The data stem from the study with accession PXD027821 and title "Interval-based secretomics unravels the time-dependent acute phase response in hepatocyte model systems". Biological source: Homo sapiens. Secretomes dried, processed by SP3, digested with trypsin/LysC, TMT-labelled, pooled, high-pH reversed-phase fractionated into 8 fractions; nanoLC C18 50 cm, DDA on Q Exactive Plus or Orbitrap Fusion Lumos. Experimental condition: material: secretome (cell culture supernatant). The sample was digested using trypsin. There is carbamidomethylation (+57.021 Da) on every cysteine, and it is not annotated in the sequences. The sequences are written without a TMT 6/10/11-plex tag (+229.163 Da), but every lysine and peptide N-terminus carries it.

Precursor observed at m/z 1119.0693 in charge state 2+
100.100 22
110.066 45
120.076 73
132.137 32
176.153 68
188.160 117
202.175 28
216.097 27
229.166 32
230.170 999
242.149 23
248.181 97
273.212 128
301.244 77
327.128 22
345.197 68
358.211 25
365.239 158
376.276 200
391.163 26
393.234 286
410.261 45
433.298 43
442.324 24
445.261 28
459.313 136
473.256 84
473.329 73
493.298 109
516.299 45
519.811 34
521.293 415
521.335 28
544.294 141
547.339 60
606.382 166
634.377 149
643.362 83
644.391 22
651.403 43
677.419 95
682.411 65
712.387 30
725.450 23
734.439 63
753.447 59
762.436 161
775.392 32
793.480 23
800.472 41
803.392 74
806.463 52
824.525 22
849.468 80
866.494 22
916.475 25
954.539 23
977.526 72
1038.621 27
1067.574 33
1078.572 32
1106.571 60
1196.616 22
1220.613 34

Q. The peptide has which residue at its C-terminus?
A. Residue: lysine (K).

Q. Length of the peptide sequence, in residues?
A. 14 residues.

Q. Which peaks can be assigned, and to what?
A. y1 +K 376.28; b1 +Y 393.23; b2 +Q 521.29; b3 +L 634.38; b4 +Q 762.44; b5 +S 849.47; b6 +Q 977.53; b7 +E 1106.57; b8 +N 1220.61; y2-CH4SO 459.31; y4-CH4SO 677.42; y5-CH4SO 806.46; y7-CH4SO 1067.57; y8-CH4SO 1196.62; a1 365.24; a2 493.30; a3 606.38; a4 734.44; a7 1078.57; internal-ENF 391.16; cleaved tag 230.17

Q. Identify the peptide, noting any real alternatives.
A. YQLQSQENFEAFM[Oxidation]K
How sure: almost certain, 99%

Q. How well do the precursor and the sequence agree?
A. By calculation the m/z is 1119.0693, which means an error of 0.0 ppm.